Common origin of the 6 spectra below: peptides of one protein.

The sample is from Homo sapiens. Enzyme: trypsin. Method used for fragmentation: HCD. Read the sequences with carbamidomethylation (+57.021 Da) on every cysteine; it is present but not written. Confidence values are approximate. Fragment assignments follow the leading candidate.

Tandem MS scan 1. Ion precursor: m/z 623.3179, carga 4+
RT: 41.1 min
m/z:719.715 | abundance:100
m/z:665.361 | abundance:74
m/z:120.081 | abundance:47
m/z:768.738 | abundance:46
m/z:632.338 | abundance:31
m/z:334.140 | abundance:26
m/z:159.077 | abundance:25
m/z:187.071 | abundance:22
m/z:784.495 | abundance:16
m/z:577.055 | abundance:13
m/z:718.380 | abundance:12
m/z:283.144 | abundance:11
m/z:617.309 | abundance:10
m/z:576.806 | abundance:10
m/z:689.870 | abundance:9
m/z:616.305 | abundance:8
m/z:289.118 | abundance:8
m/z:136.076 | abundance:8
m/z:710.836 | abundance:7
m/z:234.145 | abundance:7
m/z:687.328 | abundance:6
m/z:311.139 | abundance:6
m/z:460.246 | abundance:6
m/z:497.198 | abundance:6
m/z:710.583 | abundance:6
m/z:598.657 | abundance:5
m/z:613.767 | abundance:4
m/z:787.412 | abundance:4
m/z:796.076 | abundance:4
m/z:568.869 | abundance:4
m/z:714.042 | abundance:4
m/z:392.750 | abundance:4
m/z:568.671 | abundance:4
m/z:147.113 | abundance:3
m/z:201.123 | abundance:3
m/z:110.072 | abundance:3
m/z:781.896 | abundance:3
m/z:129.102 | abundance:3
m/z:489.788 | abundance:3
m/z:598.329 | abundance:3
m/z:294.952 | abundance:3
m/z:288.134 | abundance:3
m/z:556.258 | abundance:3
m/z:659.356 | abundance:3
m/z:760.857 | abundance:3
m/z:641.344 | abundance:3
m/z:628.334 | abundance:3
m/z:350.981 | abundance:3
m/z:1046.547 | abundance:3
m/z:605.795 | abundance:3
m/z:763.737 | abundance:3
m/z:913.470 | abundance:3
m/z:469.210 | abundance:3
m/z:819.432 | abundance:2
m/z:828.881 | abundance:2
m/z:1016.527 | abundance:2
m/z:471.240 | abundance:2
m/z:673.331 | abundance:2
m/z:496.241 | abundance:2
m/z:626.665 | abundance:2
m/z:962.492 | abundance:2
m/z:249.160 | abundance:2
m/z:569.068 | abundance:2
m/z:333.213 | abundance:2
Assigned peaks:
| m/z | ion |
|---|---|
| 110.072 | imm H |
| 120.081 | imm F |
| 129.102 | y1-H2O |
| 136.076 | imm Y |
| 147.113 | y1 |
| 159.077 | a2 |
| 187.071 | b2 |
| 201.123 | internal VT |
| 234.145 | y2 |
| 283.144 | internal FY-CO |
| 311.139 | internal FY |
| 333.213 | y3 |
| 334.140 | b3 |
| 392.750 | y8++ |
| 460.246 | y14+++ |
| 469.210 | a4 |
| 489.788 | y10++ |
| 497.198 | b4 |
| 576.806 | y22++++ |
| 577.055 | y22++++ iso1 |
| 598.657 | y18+++ |
| 632.338 | y19+++ |
| 641.344 | y13++ |
| 665.361 | y20+++ |
| 689.870 | y14++ |
| 718.380 | y15++ |
| 719.715 | y21+++ |
| 768.738 | y22+++ |
| 784.495 | y8 |
| 819.432 | y17++ |
Sequences that fit:
1. DAFYVTRTTGPSSEGHPAALVVSK [fairly high, 90%]

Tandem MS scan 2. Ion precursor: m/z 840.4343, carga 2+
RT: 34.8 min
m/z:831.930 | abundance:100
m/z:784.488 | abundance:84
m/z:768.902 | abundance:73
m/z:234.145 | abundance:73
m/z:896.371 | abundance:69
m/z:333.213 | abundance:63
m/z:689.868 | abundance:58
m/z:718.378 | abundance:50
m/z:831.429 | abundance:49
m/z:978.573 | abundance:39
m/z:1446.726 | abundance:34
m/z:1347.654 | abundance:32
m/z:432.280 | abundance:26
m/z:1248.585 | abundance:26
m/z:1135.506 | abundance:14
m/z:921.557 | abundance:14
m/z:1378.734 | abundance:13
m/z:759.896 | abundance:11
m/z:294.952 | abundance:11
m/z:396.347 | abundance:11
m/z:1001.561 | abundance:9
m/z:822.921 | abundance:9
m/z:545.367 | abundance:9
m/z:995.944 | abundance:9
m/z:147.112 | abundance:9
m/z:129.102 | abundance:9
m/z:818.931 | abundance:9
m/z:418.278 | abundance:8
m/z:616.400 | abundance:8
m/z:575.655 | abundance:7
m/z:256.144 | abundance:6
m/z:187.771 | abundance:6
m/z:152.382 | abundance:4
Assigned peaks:
| m/z | ion |
|---|---|
| 129.102 | y1-H2O |
| 147.112 | y1 |
| 234.145 | y2 |
| 333.213 | y3 |
| 432.280 | y4 |
| 545.367 | y5 |
| 616.400 | y6 |
| 689.868 | y14++ |
| 718.378 | y15++ |
| 759.896 | y16-H2O++ |
| 768.902 | y16++ |
| 784.488 | y8 |
| 831.429 | precursor-H2O++ |
| 831.930 | precursor-NH3++ |
| 896.371 | b9 |
| 921.557 | y9 |
| 978.573 | y10 |
| 1135.506 | b12 |
| 1248.585 | b13 |
| 1347.654 | b14 |
| 1378.734 | y14 |
| 1446.726 | b15 |
Sequences that fit:
1. [+42.0106]-TTGPSSEGHPAALVVSK [high, 99%]

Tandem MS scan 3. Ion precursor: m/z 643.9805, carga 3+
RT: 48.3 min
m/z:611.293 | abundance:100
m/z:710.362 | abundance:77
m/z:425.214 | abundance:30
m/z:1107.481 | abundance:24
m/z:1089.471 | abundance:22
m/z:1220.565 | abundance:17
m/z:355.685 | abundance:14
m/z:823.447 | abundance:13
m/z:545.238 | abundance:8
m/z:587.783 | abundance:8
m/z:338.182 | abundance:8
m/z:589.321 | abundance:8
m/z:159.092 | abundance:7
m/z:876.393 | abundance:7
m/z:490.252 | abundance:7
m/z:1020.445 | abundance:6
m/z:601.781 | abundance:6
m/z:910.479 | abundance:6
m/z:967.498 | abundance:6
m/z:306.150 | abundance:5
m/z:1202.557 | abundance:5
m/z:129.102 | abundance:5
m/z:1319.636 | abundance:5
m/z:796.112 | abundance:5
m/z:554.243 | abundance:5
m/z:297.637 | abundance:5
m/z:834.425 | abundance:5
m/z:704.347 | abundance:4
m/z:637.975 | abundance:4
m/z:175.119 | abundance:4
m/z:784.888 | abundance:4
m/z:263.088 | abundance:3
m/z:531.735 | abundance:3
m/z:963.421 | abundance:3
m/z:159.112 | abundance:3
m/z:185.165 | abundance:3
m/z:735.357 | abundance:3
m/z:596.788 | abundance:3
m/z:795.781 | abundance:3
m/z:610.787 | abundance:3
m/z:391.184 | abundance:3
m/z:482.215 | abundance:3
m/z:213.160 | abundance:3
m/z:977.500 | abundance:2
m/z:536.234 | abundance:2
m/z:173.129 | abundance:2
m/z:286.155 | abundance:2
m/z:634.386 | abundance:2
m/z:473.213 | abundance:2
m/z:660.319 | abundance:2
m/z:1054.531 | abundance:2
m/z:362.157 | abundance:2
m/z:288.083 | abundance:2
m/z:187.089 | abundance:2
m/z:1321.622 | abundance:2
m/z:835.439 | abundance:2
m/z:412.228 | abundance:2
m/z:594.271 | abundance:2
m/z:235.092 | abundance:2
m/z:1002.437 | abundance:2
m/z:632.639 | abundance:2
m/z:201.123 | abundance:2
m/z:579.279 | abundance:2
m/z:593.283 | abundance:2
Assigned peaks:
| m/z | ion |
|---|---|
| 159.092 | imm W |
| 173.129 | internal SI-CO |
| 175.119 | y1 |
| 185.165 | internal IV-CO |
| 187.089 | b3-H2O++ |
| 201.123 | internal SI |
| 213.160 | internal IV |
| 235.092 | internal MM-CO |
| 263.088 | internal MM |
| 286.155 | b5-H2O++ |
| 288.083 | internal DGD |
| 297.637 | y4-NH3++ |
| 306.150 | y4++ |
| 338.182 | y2 |
| 355.685 | y5++ |
| 362.157 | internal MMV |
| 391.184 | b3 |
| 412.228 | y6++ |
| 425.214 | y3 |
| 473.213 | b9-H2O++ |
| 482.215 | b9++ |
| 490.252 | b4 |
| 545.238 | b11-H2O++ |
| 554.243 | b11++ |
| 589.321 | b5 |
| 593.283 | y4-H2O |
| 594.271 | y4-NH3 |
| 601.781 | b12-H2O++ |
| 610.787 | b12++ |
| 611.293 | y4 |
| 637.975 | precursor-H2O+++ |
| 660.319 | b13++ |
| 704.347 | b6 |
| 710.362 | y5 |
| 823.447 | y6 |
| 876.393 | b8 |
| 910.479 | y7 |
| 963.421 | b9 |
| 967.498 | y8 |
| 1002.437 | b10-H2O |
| 1020.445 | b10 |
| 1054.531 | y9 |
| 1089.471 | b11-H2O |
| 1107.481 | b11 |
| 1202.557 | b12-H2O |
| 1220.565 | b12 |
| 1319.636 | b13 |
Sequences that fit:
1. KMMVVDGDSGSIVWSYR [high, 99%]

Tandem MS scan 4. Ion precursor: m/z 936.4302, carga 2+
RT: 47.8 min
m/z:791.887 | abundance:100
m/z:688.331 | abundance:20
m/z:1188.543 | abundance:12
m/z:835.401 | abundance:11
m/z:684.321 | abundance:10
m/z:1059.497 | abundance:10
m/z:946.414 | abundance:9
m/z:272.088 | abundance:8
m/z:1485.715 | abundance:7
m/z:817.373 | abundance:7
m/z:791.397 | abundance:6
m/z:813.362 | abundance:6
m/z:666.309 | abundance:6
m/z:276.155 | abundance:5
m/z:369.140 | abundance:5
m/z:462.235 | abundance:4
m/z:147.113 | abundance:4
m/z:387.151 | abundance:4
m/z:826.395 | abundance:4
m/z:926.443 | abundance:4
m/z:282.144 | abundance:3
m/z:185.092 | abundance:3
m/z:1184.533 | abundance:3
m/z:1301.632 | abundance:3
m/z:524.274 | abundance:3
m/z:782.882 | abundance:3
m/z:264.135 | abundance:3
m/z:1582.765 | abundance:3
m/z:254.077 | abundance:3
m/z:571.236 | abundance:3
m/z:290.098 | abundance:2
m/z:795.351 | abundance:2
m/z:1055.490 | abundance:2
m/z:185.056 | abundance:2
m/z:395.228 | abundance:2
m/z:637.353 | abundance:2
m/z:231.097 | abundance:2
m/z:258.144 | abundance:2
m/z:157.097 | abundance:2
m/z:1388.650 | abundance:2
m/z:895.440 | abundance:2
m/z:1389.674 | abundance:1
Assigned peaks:
| m/z | ion |
|---|---|
| 147.113 | y1 |
| 157.097 | internal SP-CO |
| 185.056 | b2-H2O |
| 185.092 | internal SP |
| 258.144 | y2-H2O |
| 264.135 | internal SPP-H2O |
| 272.088 | b3-H2O |
| 276.155 | y2 |
| 282.144 | internal SPP |
| 290.098 | b3 |
| 369.140 | b4-H2O |
| 387.151 | b4 |
| 395.228 | internal PPSL |
| 462.235 | y3 |
| 524.274 | internal PPSLQ[+0.9840] |
| 571.236 | b6 |
| 637.353 | internal PPSLQ[+0.9840]I |
| 666.309 | b7-H2O |
| 684.321 | b7 |
| 688.331 | y5 |
| 782.882 | y13-H2O++ |
| 791.887 | y13++ |
| 795.351 | b8-H2O |
| 813.362 | b8 |
| 817.373 | y6 |
| 826.395 | y14-H2O++ |
| 835.401 | y14++ |
| 926.443 | b9 |
| 946.414 | y7 |
| 1055.490 | b10 |
| 1059.497 | y8 |
| 1184.533 | b11 |
| 1188.543 | y9 |
| 1301.632 | y10 |
| 1388.650 | y11 |
| 1485.715 | y12 |
| 1582.765 | y13 |
Sequences that fit:
1. DSSPPSLQ[+0.9840]IEEPEWEK [high, 99%]

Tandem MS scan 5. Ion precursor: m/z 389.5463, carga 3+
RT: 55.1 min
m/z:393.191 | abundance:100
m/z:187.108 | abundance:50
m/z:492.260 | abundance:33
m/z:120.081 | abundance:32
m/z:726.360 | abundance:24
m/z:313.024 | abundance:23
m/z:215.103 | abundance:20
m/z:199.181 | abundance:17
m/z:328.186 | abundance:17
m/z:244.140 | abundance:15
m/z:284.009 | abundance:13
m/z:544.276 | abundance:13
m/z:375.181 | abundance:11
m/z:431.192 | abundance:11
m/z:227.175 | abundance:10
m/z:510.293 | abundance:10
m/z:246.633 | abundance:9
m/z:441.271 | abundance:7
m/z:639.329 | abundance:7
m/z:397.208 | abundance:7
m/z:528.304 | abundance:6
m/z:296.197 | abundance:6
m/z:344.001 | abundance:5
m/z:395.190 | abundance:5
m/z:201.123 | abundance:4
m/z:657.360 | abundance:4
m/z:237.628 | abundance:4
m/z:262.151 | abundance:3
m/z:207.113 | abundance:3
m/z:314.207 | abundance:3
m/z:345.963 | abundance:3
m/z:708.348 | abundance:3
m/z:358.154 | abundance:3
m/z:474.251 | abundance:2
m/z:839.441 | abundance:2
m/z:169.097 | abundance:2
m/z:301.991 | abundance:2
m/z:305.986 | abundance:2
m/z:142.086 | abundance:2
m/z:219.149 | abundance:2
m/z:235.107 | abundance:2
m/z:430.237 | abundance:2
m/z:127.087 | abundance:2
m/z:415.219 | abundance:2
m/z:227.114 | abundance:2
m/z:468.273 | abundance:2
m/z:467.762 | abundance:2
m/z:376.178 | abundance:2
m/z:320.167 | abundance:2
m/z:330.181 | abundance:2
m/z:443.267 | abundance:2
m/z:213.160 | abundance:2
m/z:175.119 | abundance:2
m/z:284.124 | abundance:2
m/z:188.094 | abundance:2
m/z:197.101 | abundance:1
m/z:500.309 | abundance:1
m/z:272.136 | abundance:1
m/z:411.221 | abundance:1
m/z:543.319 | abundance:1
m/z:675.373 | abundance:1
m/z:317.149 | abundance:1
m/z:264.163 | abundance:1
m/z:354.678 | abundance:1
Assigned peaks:
| m/z | ion |
|---|---|
| 120.081 | imm F |
| 175.119 | y1 |
| 187.108 | a2 |
| 188.094 | y3-H2O++ |
| 197.101 | y3++ |
| 199.181 | internal LL-CO |
| 201.123 | internal LS |
| 207.113 | internal SF-CO |
| 213.160 | internal VL |
| 215.103 | b2 |
| 227.175 | internal LL |
| 235.107 | internal SF |
| 237.628 | y4-H2O++ |
| 244.140 | y2-H2O |
| 246.633 | y4++ |
| 262.151 | y2 |
| 296.197 | internal LLS-H2O |
| 314.207 | internal LLS |
| 320.167 | y5++ |
| 328.186 | b3 |
| 354.678 | y6-H2O++ |
| 375.181 | y3-H2O |
| 393.191 | y3 |
| 411.221 | y7-H2O++ |
| 441.271 | b4 |
| 467.762 | y8-H2O++ |
| 474.251 | y4-H2O |
| 492.260 | y4 |
| 500.309 | a5 |
| 510.293 | b5-H2O |
| 528.304 | b5 |
| 639.329 | y5 |
| 657.360 | b6-H2O |
| 675.373 | b6 |
| 708.348 | y6-H2O |
| 726.360 | y6 |
| 839.441 | y7 |
Sequences that fit:
1. DVLLSFVMSR [high, 99%]

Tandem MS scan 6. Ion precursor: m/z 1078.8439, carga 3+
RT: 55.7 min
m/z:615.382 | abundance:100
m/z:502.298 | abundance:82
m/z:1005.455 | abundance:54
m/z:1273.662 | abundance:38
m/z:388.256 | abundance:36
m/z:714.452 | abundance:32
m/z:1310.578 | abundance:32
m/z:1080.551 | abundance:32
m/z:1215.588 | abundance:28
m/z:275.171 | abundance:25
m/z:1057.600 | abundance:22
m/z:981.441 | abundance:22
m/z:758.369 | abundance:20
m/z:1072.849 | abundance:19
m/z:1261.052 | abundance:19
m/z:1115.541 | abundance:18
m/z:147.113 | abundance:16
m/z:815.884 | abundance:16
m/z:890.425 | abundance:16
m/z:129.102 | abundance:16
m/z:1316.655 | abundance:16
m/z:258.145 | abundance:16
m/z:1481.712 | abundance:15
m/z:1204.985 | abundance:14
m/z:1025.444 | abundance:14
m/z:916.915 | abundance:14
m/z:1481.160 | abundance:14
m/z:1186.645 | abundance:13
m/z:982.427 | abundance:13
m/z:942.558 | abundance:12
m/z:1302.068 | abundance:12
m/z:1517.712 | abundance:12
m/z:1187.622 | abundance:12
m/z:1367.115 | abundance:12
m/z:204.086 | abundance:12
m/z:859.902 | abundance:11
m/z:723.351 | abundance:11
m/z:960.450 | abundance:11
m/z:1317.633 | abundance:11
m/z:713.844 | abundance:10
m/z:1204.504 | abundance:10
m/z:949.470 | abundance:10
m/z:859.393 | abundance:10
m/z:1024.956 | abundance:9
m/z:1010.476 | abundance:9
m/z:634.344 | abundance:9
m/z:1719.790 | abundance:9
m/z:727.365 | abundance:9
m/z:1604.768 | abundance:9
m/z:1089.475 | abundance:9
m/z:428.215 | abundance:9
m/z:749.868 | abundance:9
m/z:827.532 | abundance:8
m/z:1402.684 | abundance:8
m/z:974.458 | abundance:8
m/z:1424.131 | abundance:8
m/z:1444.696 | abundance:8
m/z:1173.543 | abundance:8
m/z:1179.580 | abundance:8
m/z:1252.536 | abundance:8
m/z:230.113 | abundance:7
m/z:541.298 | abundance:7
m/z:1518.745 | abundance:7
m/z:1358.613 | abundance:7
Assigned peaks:
| m/z | ion |
|---|---|
| 129.102 | y1-H2O |
| 147.113 | y1 |
| 230.113 | internal TQ |
| 258.145 | y2-NH3 |
| 275.171 | y2 |
| 388.256 | y3 |
| 428.215 | b4 |
| 502.298 | y4 |
| 541.298 | b5 |
| 615.382 | y5 |
| 713.844 | b13-H2O++ |
| 714.452 | y6 |
| 727.365 | b7 |
| 758.369 | b14++ |
| 815.884 | b15++ |
| 827.532 | y7 |
| 859.393 | b16++ |
| 890.425 | b8 |
| 916.915 | b17++ |
| 942.558 | y8 |
| 981.441 | b18++ |
| 1005.455 | b9 |
| 1010.476 | y18++ |
| 1024.956 | b19++ |
| 1057.600 | y9 |
| 1072.849 | precursor-H2O+++ |
| 1089.475 | b20++ |
| 1115.541 | y20++ |
| 1186.645 | y10 |
| 1204.504 | b22++ |
| 1215.588 | b11 |
| 1252.536 | b23-NH3++ |
| 1261.052 | b23++ |
| 1273.662 | y11 |
| 1302.068 | b24-NH3++ |
| 1310.578 | b24++ |
| 1316.655 | b12 |
| 1358.613 | b25-NH3++ |
| 1367.115 | b25++ |
| 1424.131 | b26++ |
| 1444.696 | b13 |
| 1604.768 | y14 |
| 1719.790 | y15 |
Sequences that fit:
1. KSPDLGEYDPLTQADSDESEDDLVLNLQK [high, 99%]

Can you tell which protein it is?
Protein FAM234B (FAM234B, A2RU67).

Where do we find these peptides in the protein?
KSPDLGEYDPLTQADSDESEDDLVLNLQK (15-43), DVLLSFVMSR (163-172), DSSPPSLQIEEPEWEK (352-367), KMMVVDGDSGSIVWSYR (456-472), DAFYVTRTTGPSSEGHPAALVVSK (556-579), TTGPSSEGHPAALVVSK (563-579).

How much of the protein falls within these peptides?
covered=96; length=622 residues; coverage=15%